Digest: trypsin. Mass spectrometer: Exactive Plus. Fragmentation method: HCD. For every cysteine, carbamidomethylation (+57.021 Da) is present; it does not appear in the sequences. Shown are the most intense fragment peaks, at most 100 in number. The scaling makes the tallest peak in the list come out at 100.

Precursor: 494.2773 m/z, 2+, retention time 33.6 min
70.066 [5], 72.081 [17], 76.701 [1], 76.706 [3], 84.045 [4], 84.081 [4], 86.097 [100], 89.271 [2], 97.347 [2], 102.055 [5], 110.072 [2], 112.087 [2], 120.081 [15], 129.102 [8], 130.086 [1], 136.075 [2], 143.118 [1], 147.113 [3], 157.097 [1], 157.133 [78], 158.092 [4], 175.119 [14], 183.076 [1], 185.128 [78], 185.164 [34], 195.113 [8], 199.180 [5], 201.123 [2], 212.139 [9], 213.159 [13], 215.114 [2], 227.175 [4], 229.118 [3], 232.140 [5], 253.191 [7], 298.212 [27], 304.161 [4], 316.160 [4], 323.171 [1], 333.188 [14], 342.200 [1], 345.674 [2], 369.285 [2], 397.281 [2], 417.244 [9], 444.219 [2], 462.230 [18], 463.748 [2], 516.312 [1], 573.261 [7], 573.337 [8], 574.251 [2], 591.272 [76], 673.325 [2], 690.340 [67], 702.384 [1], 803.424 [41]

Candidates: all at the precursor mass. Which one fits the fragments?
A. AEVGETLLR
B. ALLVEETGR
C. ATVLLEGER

B

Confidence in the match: 0.99
Identified fragments: {"imm V": 72.08, "imm E-H2O": 84.05, "imm L/I": 86.10, "imm E": 102.06, "imm R-NH3": 112.09, "a2": 157.13, "y1-NH3": 158.09, "y1": 175.12, "b2": 185.13, "int(LV-CO)": 185.16, "int(LL-CO)": 199.18, "int(VE-CO)": 201.12, "int(LV)": 213.16, "y2-NH3": 215.11, "int(LL)": 227.18, "int(VE)": 229.12, "y2": 232.14, "b3": 298.21, "y3-NH3": 316.16, "y3": 333.19, "int(LVE)": 342.20, "y6^2+": 345.67, "a4": 369.29, "b4": 397.28, "y4-H2O": 444.22, "y4": 462.23, "y5-H2O": 573.26, "y5-NH3": 574.25, "y5": 591.27, "y6": 690.34, "y7": 803.42}